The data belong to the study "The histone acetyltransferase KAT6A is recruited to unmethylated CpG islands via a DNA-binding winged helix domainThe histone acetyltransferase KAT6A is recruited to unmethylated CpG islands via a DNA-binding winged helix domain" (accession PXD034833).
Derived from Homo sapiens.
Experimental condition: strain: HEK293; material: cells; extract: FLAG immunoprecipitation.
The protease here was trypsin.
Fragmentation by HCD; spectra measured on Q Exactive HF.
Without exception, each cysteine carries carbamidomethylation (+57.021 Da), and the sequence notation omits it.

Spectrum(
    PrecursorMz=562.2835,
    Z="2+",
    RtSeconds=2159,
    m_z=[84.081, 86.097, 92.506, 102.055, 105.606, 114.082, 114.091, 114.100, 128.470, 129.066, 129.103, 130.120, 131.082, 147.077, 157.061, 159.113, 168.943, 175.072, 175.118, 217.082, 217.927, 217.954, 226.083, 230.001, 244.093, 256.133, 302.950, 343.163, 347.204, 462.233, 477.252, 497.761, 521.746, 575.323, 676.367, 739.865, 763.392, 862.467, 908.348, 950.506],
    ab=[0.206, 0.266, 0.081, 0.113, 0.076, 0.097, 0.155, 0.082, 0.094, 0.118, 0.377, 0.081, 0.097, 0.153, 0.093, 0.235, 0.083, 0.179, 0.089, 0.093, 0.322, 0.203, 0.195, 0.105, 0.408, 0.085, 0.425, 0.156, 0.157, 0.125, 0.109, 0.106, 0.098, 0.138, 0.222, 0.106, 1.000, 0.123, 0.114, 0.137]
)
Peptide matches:
- SSSVSTIDTAR (99%)
Molecular formula: C44H78N14O20
Error: +0.7 ppm
Share of listed intensity explained: 45%
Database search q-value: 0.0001
Residues whose order the peaks leave open: T9-A10
What each peak is:
y(7) 763.392
b(3)-H2O 244.093
immonium L/I 86.097
y(6) 676.367
b(2) 175.072
y(3) 347.204
b(4)-H2O 343.163
a(2) 147.077
y(5) 575.323
y(4) 462.233
y(8) 862.467
b(2)-H2O 157.061
internal-DT 217.082
y(1) 175.118